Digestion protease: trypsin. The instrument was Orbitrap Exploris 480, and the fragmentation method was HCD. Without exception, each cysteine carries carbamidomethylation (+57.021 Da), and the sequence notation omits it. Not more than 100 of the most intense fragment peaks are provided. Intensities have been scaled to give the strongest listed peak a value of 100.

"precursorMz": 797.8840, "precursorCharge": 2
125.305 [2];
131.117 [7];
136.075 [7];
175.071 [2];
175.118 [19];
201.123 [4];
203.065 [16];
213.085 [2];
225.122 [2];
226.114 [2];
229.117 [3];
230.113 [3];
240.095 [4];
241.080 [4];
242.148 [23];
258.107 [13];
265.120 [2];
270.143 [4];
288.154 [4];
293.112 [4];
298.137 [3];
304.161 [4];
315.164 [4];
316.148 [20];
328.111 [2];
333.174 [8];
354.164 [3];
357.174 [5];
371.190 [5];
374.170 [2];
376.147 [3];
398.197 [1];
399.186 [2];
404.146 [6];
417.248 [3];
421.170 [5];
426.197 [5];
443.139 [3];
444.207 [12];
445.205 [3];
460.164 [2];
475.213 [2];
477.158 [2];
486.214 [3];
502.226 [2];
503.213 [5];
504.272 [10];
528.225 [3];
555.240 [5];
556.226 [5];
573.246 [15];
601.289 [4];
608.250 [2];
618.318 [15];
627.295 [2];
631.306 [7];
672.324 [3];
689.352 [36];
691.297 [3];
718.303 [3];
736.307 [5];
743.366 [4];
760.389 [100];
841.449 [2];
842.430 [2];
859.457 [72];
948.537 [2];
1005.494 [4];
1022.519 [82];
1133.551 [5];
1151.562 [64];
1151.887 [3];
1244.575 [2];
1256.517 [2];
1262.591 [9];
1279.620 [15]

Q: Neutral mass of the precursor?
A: Result 1593.753 Da; calc: (m/z − 1.00728) × 2.

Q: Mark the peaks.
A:
ion	m/z
y1 +R	175.118
y2 +E	304.161
y3 +L	417.248
y4 +S	504.272
y5 +N	618.318
y6 +A	689.352
y7 +A	760.389
y8 +V	859.457
y9 +Y	1022.519
y10 +E	1151.562
y11 +Q	1279.620
b2 +SD	203.065
b3 +L	316.148
b4 +Q	444.207
b5 +E	573.246
b6 +Y	736.307
y5-NH3	601.289
y6-NH3	672.324
y7-NH3	743.366
y8-H2O	841.449
y8-NH3	842.430
y9-NH3	1005.494
y10-H2O	1133.551
y11-NH3	1262.591
y11-H2O++	631.306
b3-H2O	298.137
b4-H2O	426.197
b5-H2O	555.240
b5-NH3	556.226
b6-H2O	718.303
a2	175.071
a3	288.154
int. SL	201.123
int. DL	229.117
int. QE-CO	230.113
int. QE-H2O	240.095
int. LQ	242.148
int. QE	258.107
int. EY	293.112
int. NSL	315.164
int. DLQ	357.174
int. LQE	371.190
int. QEY	421.170
int. DLQE	486.214
Y immonium	136.075

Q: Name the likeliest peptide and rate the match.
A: {"SDLQEYVAANSLER": 0.99}